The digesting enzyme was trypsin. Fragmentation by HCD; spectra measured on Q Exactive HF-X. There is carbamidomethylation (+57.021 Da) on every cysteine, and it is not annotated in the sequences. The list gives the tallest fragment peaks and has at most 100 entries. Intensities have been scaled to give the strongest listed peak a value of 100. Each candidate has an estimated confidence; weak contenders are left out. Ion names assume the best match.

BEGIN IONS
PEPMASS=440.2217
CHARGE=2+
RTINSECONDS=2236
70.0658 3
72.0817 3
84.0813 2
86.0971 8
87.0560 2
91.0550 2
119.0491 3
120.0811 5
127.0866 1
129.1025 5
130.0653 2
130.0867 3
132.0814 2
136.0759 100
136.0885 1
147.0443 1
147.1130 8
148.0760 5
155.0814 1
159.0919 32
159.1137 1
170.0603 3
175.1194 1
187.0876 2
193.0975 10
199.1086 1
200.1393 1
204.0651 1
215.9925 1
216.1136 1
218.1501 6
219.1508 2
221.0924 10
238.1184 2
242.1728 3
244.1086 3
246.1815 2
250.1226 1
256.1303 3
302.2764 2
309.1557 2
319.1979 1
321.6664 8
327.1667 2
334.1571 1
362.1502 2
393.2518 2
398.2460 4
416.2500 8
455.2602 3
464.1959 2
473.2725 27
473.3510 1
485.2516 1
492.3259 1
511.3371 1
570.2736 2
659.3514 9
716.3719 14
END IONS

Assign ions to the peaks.
y1 +K = 147.1130 | y2 +A = 218.1501 | y3 +T = 319.1979 | y4 +P = 416.2500 | y5 +G = 473.2725 | y6 +W = 659.3514 | y7 +G = 716.3719 | b2 +YG = 221.0924 | b4 +WG = 464.1959 | y1-H2O = 129.1025 | y1-NH3 = 130.0867 | y2-H2O = 200.1393 | y5-H2O = 455.2602 | y6-NH3++ = 321.6664 | a2 = 193.0975 | internal-GP-CO = 127.0866 | internal-GP = 155.0814 | internal-PT = 199.1086 | internal-GW-CO = 216.1136 | internal-GPT-H2O = 238.1184 | internal-GW = 244.1086 | internal-GPT = 256.1303 | internal-GPTA = 327.1667 | Imm-P = 70.0658 | Imm-K-NH3 = 84.0813 | Imm-Y = 136.0759 | Imm-W = 159.0919 | y2 iso1 = 219.1508

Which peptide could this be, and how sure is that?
{"YGWGPTAK": 0.99}

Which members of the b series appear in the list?
b2 and b4.

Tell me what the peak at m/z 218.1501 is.
You are looking at y2 at m/z 218.1501, which corresponds to the last 2 residues (AK), charge 1+.

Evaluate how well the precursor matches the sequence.
m/z calculated: 440.2216. Resulting error: +0.2 ppm.